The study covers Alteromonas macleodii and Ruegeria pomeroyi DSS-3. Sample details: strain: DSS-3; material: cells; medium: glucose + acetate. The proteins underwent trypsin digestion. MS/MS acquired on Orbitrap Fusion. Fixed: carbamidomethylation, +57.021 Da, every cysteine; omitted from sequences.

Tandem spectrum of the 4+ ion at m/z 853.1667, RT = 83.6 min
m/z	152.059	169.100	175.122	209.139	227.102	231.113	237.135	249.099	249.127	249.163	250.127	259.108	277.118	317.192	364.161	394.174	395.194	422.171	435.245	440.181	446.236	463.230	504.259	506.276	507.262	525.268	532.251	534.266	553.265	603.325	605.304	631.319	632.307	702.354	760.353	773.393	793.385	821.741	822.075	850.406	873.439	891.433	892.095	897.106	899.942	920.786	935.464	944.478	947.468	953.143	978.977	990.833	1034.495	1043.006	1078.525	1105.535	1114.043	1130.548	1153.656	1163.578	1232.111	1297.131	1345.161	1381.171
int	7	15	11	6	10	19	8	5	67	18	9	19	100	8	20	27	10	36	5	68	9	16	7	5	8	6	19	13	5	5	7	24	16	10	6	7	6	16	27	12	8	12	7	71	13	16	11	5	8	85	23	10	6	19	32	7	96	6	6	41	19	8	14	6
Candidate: EFYIPAPEHVAAQSAVNNQGRGEALQGEEAAR - 99%
Chemical formula: C146H225N45O50 | Backbone bonds with an ion: 23 of 31 | Species: Ruegeria pomeroyi | Neutral mass: 3408.638 Da
Explained peaks:
- y1, 175.122
- y3, 317.192
- y4, 446.236
- y6, 632.307
- y7, 760.353
- y8, 873.439
- y9, 944.478
- y11, 1130.548
- y15(2+), 793.385
- y16(2+), 850.406
- y17(2+), 899.942
- y18(2+), 935.464
- y19(2+), 978.977
- y20(2+), 1043.006
- y21(2+), 1078.525
- y22(2+), 1114.043
- y23(2+), 1163.578
- y24(2+), 1232.111
- y24(3+), 821.741
- y26(2+), 1345.161
- y26(3+), 897.106
- y27(3+), 920.786
- y28(3+), 953.143
- y29(3+), 990.833
- b2, 277.118
- b3, 440.181
- b4, 553.265
- y17-NH3(2+), 891.433
- y20-NH3(2+), 1034.495
- y22-NH3(2+), 1105.535
- b2-H2O, 259.108
- b3-H2O, 422.171
- b26-NH3(2+), 1381.171
- a2, 249.127
- a4, 525.268
- int(HV-CO), 209.139
- int(PE), 227.102
- int(HV), 237.135
- int(PEH), 364.161
- int(PAPE), 395.194
- int(PEHV), 463.230
- int(PAPEH), 532.251
- int(PEHVA), 534.266
- int(PEHVAA), 605.304
- int(PAPEHV), 631.319
- y24(3+) isotope, 822.075